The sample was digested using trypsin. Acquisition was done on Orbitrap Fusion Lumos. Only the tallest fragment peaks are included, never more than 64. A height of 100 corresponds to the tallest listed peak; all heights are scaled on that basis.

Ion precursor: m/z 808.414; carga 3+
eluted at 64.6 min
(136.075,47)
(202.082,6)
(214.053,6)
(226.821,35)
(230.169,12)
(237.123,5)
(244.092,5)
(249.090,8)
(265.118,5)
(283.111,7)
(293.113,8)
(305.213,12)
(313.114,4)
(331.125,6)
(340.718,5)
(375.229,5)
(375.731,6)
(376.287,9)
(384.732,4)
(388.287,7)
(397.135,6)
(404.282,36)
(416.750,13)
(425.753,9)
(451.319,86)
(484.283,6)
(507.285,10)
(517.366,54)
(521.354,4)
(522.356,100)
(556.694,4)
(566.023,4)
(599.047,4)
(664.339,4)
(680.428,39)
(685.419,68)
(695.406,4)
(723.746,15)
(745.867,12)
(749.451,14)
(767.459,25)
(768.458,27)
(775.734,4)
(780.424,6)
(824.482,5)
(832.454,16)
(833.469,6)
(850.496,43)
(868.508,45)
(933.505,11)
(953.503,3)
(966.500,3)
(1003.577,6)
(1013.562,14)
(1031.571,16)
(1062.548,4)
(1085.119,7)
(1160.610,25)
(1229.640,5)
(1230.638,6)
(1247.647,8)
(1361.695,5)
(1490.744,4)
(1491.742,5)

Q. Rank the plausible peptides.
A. [TMTpro]-VIYSTYESNETM[Oxidation]YAK[TMTpro]
How sure: secure
Other candidates: none in contention

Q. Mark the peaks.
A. 136.075 (imm Y); 202.082 (SN internal); 237.123 (TY-28 internal); 244.092 (NE internal); 249.090 (TM[Oxidation] internal); 265.118 (TY internal); 293.113 (YE internal); 305.213 (intact tag); 313.114 (ESN-18 internal); 331.125 (ESN internal); 376.287 (a(1)); 404.282 (b(1)); 451.319 (y(1)); 517.366 (b(2)); 522.356 (y(2)); 680.428 (b(3)); 685.419 (y(3)); 749.451 (b(4)-18); 767.459 (b(4)); 768.458 (y(4)-64); 832.454 (y(4)); 850.496 (b(5)-18); 868.508 (b(5)); 933.505 (y(5)); 1003.577 (a(6)); 1013.562 (b(6)-18); 1031.571 (b(6)); 1062.548 (y(6)); 1160.610 (b(7)); 1229.640 (b(8)-18); 1230.638 (b(8)-18 iso1); 1247.647 (b(8)); 1361.695 (b(9)); 1490.744 (b(10)); 1491.742 (b(10) iso1)

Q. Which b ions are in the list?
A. b1, b2, b3, b4, b5, b6, b7, b8, b9 and b10.

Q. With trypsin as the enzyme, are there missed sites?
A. It has none.

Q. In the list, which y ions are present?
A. y1, y2, y3, y4, y5 and y6.

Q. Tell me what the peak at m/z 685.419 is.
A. The ion y(3) accounts for m/z 685.419: the last 3 residues (YAK), charge 1+.